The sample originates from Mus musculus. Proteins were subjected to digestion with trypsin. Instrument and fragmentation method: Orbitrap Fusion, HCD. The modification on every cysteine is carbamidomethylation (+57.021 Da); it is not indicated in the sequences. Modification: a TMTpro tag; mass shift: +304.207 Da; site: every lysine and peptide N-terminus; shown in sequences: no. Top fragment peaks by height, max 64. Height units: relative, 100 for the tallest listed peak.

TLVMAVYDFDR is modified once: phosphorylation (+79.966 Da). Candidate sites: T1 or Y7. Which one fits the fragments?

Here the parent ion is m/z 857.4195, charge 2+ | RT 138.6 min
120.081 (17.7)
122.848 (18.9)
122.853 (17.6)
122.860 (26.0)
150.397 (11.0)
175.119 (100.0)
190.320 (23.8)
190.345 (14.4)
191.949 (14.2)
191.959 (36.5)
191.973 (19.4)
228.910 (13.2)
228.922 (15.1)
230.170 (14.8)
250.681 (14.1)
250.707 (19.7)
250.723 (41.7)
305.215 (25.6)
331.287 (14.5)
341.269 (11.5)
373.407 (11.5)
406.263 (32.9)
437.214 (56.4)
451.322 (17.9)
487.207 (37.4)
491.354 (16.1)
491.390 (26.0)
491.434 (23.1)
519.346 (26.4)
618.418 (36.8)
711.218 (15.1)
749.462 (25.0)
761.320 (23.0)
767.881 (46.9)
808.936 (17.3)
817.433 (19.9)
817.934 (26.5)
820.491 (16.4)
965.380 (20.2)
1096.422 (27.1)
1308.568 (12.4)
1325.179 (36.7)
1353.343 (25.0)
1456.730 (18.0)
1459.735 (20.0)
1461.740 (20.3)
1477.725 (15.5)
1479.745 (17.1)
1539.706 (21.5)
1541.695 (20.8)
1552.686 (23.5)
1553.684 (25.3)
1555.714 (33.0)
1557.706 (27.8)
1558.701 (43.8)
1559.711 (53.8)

Modification at Y7 explains b1 at 406.263, b3 at 618.418 and y8 at 1096.422; modification at T1 does not. The location is Y7: TLVMAVY[Phospho]DFDR.

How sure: near certain
Peak identities: 175.119 is y1, 437.214 is y3, 965.380 is y7, 1096.422 is y8, 1308.568 is y10, 406.263 is b1, 519.346 is b2, 618.418 is b3, 749.462 is b4, 820.491 is b5, 1539.706 is b10, 491.354 is a2, 120.081 is immonium F, 305.215 is intact tag